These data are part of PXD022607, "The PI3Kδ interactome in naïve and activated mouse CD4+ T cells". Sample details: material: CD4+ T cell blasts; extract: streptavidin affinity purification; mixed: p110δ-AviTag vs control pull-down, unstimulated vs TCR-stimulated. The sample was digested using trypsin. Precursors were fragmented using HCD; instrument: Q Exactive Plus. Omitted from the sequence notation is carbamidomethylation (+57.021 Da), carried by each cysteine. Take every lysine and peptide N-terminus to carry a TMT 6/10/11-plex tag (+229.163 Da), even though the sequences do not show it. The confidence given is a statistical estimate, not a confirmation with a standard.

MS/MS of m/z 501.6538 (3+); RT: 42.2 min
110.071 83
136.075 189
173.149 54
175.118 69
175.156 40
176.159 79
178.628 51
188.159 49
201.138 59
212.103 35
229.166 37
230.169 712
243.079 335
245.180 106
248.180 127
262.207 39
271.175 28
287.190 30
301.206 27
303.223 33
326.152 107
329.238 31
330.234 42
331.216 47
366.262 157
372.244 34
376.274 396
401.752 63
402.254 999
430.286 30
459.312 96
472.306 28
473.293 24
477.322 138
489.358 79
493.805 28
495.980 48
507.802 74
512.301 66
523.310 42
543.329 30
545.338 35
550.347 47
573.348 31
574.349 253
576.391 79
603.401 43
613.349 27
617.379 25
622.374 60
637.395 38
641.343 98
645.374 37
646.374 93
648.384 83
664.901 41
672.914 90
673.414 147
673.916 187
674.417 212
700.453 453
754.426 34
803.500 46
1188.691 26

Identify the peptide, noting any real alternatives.
TKDPNIK
How sure: almost certain

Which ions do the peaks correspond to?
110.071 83 ?
136.075 189 ?
173.149 54 ?
175.118 69 ?
175.156 40 ?
176.159 79 ?
178.628 51 ?
188.159 49 ?
201.138 59 ?
212.103 35 ?
229.166 37 ?
230.169 712 intact tag
243.079 335 ?
245.180 106 y2 2+
248.180 127 ?
262.207 39 ?
271.175 28 ?
287.190 30 ?
301.206 27 ?
303.223 33 a1
326.152 107 ?
329.238 31 ?
330.234 42 ?
331.216 47 b1
366.262 157 ?
372.244 34 ?
376.274 396 y1
401.752 63 ?
402.254 999 b3 2+
430.286 30 ?
459.312 96 ?
472.306 28 ?
473.293 24 ?
477.322 138 ?
489.358 79 y2
493.805 28 ?
495.980 48 precursor-NH3 3+
507.802 74 b5 2+
512.301 66 ?
523.310 42 ?
543.329 30 ?
545.338 35 ?
550.347 47 ?
573.348 31 ?
574.349 253 ?
576.391 79 ?
603.401 43 y3
613.349 27 ?
617.379 25 ?
622.374 60 ?
637.395 38 ?
641.343 98 ?
645.374 37 ?
646.374 93 ?
648.384 83 ?
664.901 41 ?
672.914 90 ?
673.414 147 ?
673.916 187 ?
674.417 212 ?
700.453 453 y4
754.426 34 ?
803.500 46 b3
1188.691 26 ?

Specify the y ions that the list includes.
y1, y2, y3 and y4.

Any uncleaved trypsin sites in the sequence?
missed=1; after K2.

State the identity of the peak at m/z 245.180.
m/z 245.180, ion y2 2+, the last 2 residues (IK), charge 2+.